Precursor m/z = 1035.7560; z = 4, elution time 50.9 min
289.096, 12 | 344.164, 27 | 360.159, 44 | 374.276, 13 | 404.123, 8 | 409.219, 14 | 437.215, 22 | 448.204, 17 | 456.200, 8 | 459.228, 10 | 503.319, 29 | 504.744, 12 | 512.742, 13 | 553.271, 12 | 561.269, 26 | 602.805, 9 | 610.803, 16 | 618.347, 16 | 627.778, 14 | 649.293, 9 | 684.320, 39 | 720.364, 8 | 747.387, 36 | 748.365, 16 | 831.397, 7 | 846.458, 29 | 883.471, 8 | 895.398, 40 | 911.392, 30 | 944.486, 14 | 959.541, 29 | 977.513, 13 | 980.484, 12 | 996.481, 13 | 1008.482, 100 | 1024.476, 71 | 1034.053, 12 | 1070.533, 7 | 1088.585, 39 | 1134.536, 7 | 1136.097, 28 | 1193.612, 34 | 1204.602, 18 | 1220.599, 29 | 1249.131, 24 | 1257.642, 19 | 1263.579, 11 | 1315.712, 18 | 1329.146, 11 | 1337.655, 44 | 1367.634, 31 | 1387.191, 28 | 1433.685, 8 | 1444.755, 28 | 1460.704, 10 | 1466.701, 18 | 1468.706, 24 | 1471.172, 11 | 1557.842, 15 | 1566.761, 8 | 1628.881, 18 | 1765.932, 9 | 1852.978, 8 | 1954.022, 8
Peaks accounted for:
374.276  y3 +KVK
503.319  y4 +E
618.347  y5 +D
747.387  y6 +E
846.458  y7 +V
959.541  y8 +L
1088.585  y9 +E
1315.712  y11 +NI
1444.755  y12 +E
1557.842  y13 +I
1628.881  y14 +A
1765.932  y15 +H
883.471  y15²⁺
1852.978  y16 +S
1954.022  y17 +T
977.513  y17²⁺
1034.053  y18²⁺ +I
1136.097  y20²⁺ +GF
1193.612  y21²⁺ +D
1257.642  y22²⁺ +Q
1337.655  y23²⁺ +C[Carbamidomethyl]
1387.191  y24²⁺ +V
1468.706  y25²⁺ +M[Dioxidation]
1566.761  y27²⁺ +PV
437.215  b4
649.293  b6 +PD
748.365  b7 +V
895.398  b8 +M[Oxidation]
448.204  b8²⁺
1008.482  b9 +L
504.744  b9²⁺
553.271  b10²⁺ +P
1204.602  b11 +V
602.805  b11²⁺
1367.634  b12 +M[Dioxidation]
684.320  b12²⁺
1466.701  b13 +V
1249.131  y22-NH3²⁺
1329.146  y23-NH3²⁺
831.397  b8-CH4SO
944.486  b9-CH4SO
409.219  a4
720.364  a7
980.484  a9
289.096  int. C[Carbamidomethyl]Q
360.159  int. PVM[Dioxidation]
404.123  int. C[Carbamidomethyl]QD
459.228  int. PVM[Dioxidation]V
Proposed sequence: IGEHPDVM[Oxidation]LPVM[Dioxidation]VC[Carbamidomethyl]QDGFITSHAIENIELVEDEKVK (very likely)
Mods: oxidation on M8, dioxidation on M12 and carbamidomethylation on C14 | Elemental formula: C179H287N45O61S3 | Calculated mass: 4138.9901 Da | Matched intensity: 77% | Bonds covered: 27 of 35 | Taxon: Acetivibrio thermocellus | Precursor neutral mass: 4138.995 Da | Order not shown by the fragments: I1-H4, P5-D6, G17-F18, N26-I27, K34-K36

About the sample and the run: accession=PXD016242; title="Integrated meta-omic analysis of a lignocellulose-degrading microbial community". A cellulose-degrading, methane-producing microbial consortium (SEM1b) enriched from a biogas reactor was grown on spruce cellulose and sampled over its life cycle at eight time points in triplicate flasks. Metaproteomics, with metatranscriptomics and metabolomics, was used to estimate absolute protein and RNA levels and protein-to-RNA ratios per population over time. Protease used: trypsin. Note that the data were acquired on Q Exactive with HCD fragmentation.